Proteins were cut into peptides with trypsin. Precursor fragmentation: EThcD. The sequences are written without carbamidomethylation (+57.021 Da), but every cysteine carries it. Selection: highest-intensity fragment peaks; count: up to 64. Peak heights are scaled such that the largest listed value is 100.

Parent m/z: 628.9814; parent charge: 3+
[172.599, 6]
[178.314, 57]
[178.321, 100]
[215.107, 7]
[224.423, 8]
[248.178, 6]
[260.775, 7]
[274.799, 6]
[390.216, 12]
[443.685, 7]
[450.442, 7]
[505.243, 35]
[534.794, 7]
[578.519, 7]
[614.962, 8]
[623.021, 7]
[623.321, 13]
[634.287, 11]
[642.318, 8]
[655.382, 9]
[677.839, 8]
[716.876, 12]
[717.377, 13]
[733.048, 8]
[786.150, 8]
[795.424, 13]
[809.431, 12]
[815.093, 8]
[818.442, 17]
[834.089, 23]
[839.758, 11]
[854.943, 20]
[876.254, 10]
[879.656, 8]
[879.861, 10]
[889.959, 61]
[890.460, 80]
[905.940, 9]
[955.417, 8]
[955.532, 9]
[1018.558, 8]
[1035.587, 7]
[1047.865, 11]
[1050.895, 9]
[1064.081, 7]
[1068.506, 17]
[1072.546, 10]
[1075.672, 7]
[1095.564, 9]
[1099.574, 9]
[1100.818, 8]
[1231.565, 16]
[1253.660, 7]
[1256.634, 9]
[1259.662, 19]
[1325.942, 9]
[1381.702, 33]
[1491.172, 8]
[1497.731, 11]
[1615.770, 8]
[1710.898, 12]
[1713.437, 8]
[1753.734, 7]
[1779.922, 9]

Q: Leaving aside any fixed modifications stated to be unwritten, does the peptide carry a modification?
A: No.

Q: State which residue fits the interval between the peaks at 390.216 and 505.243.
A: With a residue mass of 115.027, aspartate (D) matches the gap of 115.027.

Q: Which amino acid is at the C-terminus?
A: Arginine [R].

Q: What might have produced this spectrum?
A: CLVDEFSSLYVFHLR
Estimated probability: 0.99

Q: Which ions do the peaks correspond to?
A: 390.216 c3+, 505.243 c4+, 634.287 c5+, 655.382 z5+, 818.442 z6+, 854.943 z14++, 955.417 c8+, 1018.558 z8+, 1068.506 c9+, 1231.565 c10+, 1253.660 z10+H+, 1381.702 z11+, 1497.731 z12+H+

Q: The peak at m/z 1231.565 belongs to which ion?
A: The ion observed at m/z 1231.565 is c10+. It represents the first 10 residues (CLVDEFSSLY), charge 1+.

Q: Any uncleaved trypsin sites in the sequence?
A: None present.